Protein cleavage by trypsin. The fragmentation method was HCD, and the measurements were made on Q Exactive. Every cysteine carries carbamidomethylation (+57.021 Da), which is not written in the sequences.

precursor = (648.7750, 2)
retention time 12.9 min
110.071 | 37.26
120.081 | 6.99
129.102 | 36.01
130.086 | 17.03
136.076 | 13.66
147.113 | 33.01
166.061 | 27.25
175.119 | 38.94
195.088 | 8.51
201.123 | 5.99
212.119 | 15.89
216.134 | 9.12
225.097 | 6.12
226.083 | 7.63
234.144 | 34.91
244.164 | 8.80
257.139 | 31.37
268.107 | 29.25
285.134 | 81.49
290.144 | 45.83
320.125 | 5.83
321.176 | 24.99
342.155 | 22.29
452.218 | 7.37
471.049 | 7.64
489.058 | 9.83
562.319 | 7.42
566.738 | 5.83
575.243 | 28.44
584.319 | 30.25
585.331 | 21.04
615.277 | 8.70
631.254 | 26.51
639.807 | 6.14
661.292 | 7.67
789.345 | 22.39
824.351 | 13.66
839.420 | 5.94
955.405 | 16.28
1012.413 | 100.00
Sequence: FHGMYQQDDR
Certainty: 99%
Not ruled out: none close
Calculated monoisotopic mass: 1295.5353 Da
Order not fixed by the main ion series: Q6-D8
Interpreted peaks: {"y(8)": 1012.413, "b(2)": 285.134, "y(2)": 290.144, "y(1)": 175.119, "imm(H)": 110.071, "a(2)": 257.139, "y(9)²⁺": 575.243, "b(3)": 342.155, "imm(Y)": 136.076, "y(6)": 824.351, "internal HG": 195.088, "y(5)": 661.292, "imm(F)": 120.081}